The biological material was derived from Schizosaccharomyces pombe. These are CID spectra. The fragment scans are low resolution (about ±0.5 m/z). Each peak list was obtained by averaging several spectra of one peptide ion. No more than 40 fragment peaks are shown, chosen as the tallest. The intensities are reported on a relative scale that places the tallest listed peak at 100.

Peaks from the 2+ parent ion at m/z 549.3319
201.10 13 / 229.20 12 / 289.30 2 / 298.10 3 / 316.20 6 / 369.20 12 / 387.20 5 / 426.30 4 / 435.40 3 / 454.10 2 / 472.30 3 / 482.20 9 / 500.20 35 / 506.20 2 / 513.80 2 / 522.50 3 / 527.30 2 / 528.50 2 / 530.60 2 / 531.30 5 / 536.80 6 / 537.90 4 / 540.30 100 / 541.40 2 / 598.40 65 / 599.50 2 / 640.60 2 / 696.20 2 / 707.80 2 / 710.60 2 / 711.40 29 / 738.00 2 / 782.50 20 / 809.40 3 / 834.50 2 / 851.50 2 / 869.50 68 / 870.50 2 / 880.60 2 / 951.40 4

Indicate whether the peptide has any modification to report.
No, none to report.

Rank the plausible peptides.
DLSALPIVAAK
Estimated probability: 99%

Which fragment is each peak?
201.10 is a2 or y2-NH3, 229.20 is b2, 289.30 is y3, 298.10 is b3-H2O, 316.20 is b3, 369.20 is b4-H2O, 387.20 is b4, 426.30 is y9-H2O++, 435.40 is y9++, 472.30 is a5, 482.20 is b5-H2O, 500.20 is b5, 540.30 is parent-H2O++, 598.40 is y6, 599.50 is y6 iso1, 711.40 is y7, 782.50 is y8, 809.40 is b8, 869.50 is y9, 870.50 is y9 iso1, 951.40 is b10

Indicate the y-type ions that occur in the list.
y3, y6, y7, y8 and y9.

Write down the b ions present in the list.
b2, b3, b4, b5, b8 and b10.